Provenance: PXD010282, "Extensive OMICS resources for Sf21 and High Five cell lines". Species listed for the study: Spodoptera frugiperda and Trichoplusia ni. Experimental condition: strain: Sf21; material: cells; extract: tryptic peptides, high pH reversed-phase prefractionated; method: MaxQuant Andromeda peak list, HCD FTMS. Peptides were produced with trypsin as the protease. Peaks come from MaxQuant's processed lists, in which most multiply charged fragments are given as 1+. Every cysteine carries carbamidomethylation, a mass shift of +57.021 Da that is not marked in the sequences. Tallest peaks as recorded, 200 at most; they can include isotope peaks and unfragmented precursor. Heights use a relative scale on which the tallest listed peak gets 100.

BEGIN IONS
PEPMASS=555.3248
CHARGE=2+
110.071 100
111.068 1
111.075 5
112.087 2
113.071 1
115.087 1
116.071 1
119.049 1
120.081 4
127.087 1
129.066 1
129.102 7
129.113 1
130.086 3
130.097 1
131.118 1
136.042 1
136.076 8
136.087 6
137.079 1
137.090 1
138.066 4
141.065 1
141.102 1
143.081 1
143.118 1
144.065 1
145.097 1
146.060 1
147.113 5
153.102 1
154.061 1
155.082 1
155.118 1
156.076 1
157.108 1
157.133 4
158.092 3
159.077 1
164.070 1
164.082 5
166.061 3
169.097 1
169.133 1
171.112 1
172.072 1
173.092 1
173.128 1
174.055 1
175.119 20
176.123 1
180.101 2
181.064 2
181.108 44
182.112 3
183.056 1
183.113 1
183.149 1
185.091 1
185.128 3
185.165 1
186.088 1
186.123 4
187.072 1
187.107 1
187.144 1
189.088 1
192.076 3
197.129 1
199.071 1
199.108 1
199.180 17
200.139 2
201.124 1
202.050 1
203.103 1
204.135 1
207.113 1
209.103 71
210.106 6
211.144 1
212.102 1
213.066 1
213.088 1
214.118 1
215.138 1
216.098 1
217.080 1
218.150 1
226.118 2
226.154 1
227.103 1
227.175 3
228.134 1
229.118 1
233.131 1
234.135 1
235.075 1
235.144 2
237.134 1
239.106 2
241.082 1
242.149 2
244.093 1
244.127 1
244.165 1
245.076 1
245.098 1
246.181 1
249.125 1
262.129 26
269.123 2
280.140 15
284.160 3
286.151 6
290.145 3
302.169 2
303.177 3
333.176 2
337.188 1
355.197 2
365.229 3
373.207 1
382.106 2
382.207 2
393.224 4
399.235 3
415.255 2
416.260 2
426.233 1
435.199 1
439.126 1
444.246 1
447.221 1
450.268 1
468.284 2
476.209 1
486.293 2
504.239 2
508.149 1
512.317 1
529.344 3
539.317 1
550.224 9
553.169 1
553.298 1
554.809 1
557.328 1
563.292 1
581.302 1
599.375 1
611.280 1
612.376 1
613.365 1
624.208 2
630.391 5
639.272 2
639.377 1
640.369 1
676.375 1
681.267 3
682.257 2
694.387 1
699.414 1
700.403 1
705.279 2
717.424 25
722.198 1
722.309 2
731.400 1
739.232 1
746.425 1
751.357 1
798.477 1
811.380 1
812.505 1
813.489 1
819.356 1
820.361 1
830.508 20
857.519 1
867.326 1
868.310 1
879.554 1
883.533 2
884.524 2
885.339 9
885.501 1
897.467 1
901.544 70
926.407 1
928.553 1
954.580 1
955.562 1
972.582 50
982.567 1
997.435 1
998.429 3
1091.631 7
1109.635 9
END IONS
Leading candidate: HAAISTLLQR
Conf.: 99%
Modified residues: none | Calculated monoisotopic mass: 1108.6353 Da | Share of listed intensity explained: 75% | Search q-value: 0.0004 | Measured neutral mass: 1108.635 Da
What each peak is: {"110.071": "Imm-H", "111.075": "Imm-H isotope", "112.087": "Imm-R-NH3", "115.087": "internal-AA-CO", "129.113": "Imm-R", "143.081": "internal-AA", "157.108": "y(1)-H2O", "157.133": "internal-AI-CO", "158.092": "y(1)-NH3", "173.128": "internal-IS-CO", "175.119": "y(1)", "176.123": "y(1) isotope", "181.108": "a(2)", "182.112": "a(2) isotope", "183.113": "internal-IS-H2O", "185.128": "internal-AI", "187.144": "internal-TL-CO", "189.088": "internal-ST", "197.129": "internal-TL-H2O", "199.180": "internal-LL-CO", "201.124": "internal-IS", "209.103": "b(2)", "210.106": "b(2) isotope", "215.138": "internal-TL", "227.175": "internal-LL", "242.149": "internal-LQ", "262.129": "b(3)-H2O", "280.140": "b(3)", "284.160": "internal-IST-H2O", "286.151": "y(2)-NH3", "302.169": "internal-IST", "303.177": "y(2)", "365.229": "a(4)", "373.207": "internal-AIST", "393.224": "b(4)", "399.235": "y(3)-NH3", "415.255": "internal-ISTL", "416.260": "y(3)", "512.317": "y(4)-NH3", "529.344": "y(4)", "563.292": "b(6)-H2O", "581.302": "b(6)", "612.376": "y(5)-H2O", "613.365": "y(5)-NH3", "630.391": "y(5)", "676.375": "b(7)-H2O", "694.387": "b(7)", "699.414": "y(6)-H2O", "700.403": "y(6)-NH3", "717.424": "y(6)", "812.505": "y(7)-H2O", "830.508": "y(7)", "883.533": "y(8)-H2O", "884.524": "y(8)-NH3", "901.544": "y(8)", "955.562": "y(9)-NH3", "972.582": "y(9)", "1109.635": "precursor"}